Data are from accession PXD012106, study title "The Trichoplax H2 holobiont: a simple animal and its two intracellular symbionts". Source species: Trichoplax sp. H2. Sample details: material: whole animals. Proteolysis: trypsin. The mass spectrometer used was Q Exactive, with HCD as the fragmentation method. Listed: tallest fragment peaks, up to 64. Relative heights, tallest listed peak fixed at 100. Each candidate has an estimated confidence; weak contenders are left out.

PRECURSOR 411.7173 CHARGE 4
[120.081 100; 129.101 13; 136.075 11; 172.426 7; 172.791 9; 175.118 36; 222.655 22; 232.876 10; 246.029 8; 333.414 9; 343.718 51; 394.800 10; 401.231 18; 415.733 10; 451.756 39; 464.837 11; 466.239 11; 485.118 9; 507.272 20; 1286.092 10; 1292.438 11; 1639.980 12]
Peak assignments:
| m/z | ion |
|---|---|
| 120.081 | imm. F |
| 175.118 | y1 |
| 222.655 | y3++ |
| 343.718 | y5++ |
| 401.231 | y6++ |
| 451.756 | y7++ |
| 466.239 | b4 |
| 507.272 | y8-H2O++ |
Top candidate: KHEAFETDLEIRR [99%]
Modifications: none; Chemical formula: C71H114N22O23; Monoisotopic mass: 1642.8427 Da; Precursor error: -1.6 ppm; Protein match: SH3 domain-containing protein (TRIADDRAFT_59818, B3S6I6); Protein positions: 1857-1869; Measured neutral mass: 1642.840 Da; Residues whose order the peaks leave open: K1-A4, F5-E6, L9-E10, I11-R12